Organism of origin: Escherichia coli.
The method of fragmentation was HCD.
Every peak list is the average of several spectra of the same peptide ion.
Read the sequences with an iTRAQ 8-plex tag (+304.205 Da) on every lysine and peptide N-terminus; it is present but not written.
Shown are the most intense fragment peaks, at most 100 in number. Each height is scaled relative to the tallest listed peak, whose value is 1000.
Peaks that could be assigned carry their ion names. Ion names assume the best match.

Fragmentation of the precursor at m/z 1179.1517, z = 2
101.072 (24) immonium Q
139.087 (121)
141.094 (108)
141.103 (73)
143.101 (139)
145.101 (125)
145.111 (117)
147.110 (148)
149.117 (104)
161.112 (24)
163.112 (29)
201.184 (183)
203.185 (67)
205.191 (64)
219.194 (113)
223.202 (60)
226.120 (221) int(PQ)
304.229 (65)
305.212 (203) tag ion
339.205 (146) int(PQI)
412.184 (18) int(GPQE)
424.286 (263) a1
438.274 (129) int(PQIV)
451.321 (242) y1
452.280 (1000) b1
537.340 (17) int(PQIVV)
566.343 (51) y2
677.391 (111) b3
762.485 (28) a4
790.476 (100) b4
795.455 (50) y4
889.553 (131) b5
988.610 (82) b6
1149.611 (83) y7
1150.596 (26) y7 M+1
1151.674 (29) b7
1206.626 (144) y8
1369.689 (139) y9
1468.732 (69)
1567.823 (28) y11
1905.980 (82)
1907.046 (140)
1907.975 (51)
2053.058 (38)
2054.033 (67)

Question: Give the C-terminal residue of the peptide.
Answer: Lysine, symbol K.

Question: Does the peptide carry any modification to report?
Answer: None to report.

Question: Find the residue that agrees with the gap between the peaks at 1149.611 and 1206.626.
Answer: The two peaks differ by 57.015; this matches glycine (G), residue mass 57.021.

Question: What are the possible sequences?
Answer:
  FPQIVVYGPQETQDK | very strong, 99%

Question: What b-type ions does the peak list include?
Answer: b1, b3, b4, b5, b6 and b7.